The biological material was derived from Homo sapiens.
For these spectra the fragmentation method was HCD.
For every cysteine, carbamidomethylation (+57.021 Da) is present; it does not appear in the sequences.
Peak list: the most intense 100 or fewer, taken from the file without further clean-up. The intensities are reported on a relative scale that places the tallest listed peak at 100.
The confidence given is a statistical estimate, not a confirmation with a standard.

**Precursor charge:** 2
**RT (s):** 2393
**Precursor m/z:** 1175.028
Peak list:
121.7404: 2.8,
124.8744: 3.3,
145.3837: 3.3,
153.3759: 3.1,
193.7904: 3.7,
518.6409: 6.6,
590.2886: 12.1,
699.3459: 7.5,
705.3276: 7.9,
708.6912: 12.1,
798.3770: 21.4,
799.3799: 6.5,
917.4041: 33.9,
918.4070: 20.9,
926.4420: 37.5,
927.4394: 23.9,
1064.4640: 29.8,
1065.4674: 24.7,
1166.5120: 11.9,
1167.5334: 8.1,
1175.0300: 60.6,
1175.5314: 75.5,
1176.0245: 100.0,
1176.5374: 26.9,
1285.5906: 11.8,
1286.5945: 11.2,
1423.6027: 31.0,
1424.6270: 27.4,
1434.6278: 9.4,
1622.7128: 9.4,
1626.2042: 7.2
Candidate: STISNSHAQPFDFPDDNQNSK - probable
Calculated mass: 2348.0305 Da; Intensity explained: 81%; Bond coverage: 7 of 20
Peak identities: 590.2886 [b6]; 705.3276 [y6]; 798.3770 [b8]; 799.3799 [b8 iso1]; 917.4041 [y8]; 918.4070 [y8 iso1]; 926.4420 [b9]; 927.4394 [b9 iso1]; 1064.4640 [y9]; 1065.4674 [y9 iso1]; 1166.5120 [p-NH3^2+]; 1175.0300 [p^2+]; 1175.5314 [p^2+ iso1]; 1176.0245 [p^2+ iso2]; 1285.5906 [b12]; 1286.5945 [b12 iso1]; 1423.6027 [y12]; 1622.7128 [y14]